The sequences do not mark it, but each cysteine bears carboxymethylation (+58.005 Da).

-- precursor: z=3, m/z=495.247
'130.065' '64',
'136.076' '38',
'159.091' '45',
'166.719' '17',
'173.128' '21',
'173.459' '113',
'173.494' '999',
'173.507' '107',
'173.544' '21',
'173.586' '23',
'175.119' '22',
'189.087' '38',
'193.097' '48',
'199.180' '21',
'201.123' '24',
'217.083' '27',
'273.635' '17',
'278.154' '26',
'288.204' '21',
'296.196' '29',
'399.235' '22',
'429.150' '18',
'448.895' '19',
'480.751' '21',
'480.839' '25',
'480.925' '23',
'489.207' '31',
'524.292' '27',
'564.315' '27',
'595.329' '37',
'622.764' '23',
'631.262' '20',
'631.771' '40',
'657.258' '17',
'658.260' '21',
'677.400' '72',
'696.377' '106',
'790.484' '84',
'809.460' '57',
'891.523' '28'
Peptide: SEGNTWLTAFVMK (0.99)
PTMs: none; Molecular formula: C67H102N16O20S; Monoisotopic mass: 1482.7177 Da; Matched intensity: 15%; Backbone bonds with an ion: 6 of 12; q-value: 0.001; Measured neutral mass: 1482.719 Da; Order not shown by the fragments: S1-E2, G3-W6, F10-V11, M12-K13
Annotated peaks: y2 = 278.154 | y4 = 524.292 | y5 = 595.329 | y6 = 696.377 | y7 = 809.460 | b2 = 217.083 | a2 = 189.087 | Imm-W = 159.091

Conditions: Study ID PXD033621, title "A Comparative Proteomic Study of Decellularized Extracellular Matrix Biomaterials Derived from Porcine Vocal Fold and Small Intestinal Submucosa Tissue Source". In terms of species, the sample is from Sus scrofa. Sample details: material: vocal fold; treatment: native (not decellularized). Proteolysis was carried out with trypsin. Instrument of acquisition: Orbitrap Fusion.